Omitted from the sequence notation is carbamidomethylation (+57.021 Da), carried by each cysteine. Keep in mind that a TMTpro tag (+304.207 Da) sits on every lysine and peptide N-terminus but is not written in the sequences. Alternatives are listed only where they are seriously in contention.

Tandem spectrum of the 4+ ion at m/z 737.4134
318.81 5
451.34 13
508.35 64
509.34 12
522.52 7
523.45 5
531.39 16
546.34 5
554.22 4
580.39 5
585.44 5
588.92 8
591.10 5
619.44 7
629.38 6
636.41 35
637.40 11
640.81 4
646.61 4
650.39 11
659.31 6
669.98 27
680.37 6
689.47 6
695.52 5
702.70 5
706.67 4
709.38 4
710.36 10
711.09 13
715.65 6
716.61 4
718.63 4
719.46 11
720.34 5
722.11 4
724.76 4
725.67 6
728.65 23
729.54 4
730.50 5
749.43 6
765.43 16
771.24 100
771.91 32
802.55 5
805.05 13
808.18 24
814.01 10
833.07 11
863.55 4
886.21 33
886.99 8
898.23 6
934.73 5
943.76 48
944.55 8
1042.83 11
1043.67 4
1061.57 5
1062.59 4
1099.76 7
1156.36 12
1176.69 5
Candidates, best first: {"LQIASDENYKDPTNLQGK": "99%"}
Explained intensity: 43% | Protein match: Spectrin alpha chain, non-erythrocytic 1 (SPTAN1, Q13813) | Location: 64-81 | Observed mass: 2945.624 Da
Peak assignments:
318.81 5 ?
451.34 13 y1
508.35 64 y2
509.34 12 y2 isotope
522.52 7 ?
523.45 5 ?
531.39 16 ?
546.34 5 b2
554.22 4 ?
580.39 5 ?
585.44 5 ?
588.92 8 ?
591.10 5 ?
619.44 7 ?
629.38 6 ?
636.41 35 y3
637.40 11 y3 isotope
640.81 4 ?
646.61 4 ?
650.39 11 ?
659.31 6 b3
669.98 27 b9 2+
680.37 6 ?
689.47 6 ?
695.52 5 ?
702.70 5 ?
706.67 4 ?
709.38 4 ?
710.36 10 ?
711.09 13 y13 3+
715.65 6 ?
716.61 4 ?
718.63 4 ?
719.46 11 ?
720.34 5 ?
722.11 4 ?
724.76 4 ?
725.67 6 ?
728.65 23 ?
729.54 4 ?
730.50 5 b4
749.43 6 y4
765.43 16 ?
771.24 100 ?
771.91 32 ?
802.55 5 ?
805.05 13 y9 2+
808.18 24 ?
814.01 10 ?
833.07 11 ?
863.55 4 y5
886.21 33 b10 2+
886.99 8 ?
898.23 6 ?
934.73 5 ?
943.76 48 y11 2+ or b11 2+
944.55 8 ?
1042.83 11 b13 2+
1043.67 4 ?
1061.57 5 ?
1062.59 4 ?
1099.76 7 b14 2+
1156.36 12 b15 2+
1176.69 5 y8

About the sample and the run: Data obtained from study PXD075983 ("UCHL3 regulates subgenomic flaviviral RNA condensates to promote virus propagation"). The material is from Homo sapiens. Sample details: strain: HEK293; material: streptavidin pulldown of cell lysate; extract: biotinylated proteins (BASU proximity labelling, streptavidin enrichment); mixed conditions: ZIKV sfRNA-BoxB or control RNA motif, Zika virus or mock infection. Enzyme used for proteolysis: trypsin. Instrument: Q Exactive HF, CID. Low-resolution MS/MS; allow 0.5 m/z on fragment masses.